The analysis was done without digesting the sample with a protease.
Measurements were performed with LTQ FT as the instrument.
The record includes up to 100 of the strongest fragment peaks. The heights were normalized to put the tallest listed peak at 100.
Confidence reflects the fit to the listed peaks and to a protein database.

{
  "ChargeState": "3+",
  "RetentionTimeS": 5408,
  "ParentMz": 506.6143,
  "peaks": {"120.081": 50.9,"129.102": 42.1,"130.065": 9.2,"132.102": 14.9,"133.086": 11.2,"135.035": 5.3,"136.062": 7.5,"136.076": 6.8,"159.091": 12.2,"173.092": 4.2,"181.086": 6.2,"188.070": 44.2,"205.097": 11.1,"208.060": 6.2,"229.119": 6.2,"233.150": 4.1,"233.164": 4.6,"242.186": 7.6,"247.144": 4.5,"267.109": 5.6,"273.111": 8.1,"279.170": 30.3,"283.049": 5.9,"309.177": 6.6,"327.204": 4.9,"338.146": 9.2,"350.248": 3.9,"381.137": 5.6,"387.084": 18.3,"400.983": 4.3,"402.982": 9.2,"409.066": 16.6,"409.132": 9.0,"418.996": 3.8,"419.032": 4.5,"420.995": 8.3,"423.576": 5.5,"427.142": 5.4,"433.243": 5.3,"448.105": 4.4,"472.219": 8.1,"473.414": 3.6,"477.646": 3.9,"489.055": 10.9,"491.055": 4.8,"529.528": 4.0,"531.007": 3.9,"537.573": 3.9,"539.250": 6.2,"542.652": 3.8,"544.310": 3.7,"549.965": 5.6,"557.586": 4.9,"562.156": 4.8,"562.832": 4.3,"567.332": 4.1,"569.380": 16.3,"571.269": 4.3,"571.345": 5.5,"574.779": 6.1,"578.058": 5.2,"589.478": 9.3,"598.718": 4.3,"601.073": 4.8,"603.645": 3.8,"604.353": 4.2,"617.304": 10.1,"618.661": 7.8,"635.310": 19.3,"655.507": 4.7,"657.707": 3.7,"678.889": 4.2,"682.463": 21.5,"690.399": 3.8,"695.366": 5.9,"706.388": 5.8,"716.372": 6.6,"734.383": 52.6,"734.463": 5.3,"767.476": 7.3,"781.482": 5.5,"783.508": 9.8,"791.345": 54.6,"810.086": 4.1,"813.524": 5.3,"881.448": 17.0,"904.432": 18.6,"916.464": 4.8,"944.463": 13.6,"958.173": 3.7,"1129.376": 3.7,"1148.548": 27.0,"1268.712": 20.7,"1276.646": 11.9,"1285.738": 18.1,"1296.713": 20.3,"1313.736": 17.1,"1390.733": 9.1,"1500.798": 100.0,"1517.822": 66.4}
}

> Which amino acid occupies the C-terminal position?
W, tryptophan.

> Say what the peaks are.
1517.822 = prec, 791.345 = y5, 120.081 = Imm-F, 1148.548 = y8, 1296.713 = b10-NH3, 904.432 = y6, 1285.738 = a10, 1313.736 = b10, 159.091 = Imm-W, 1276.646 = y9, 205.097 = y1, 242.186 = b2, 574.779 = y8++, 695.366 = y10++

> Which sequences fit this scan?
KLKPFIDREWW
Confidence: 99%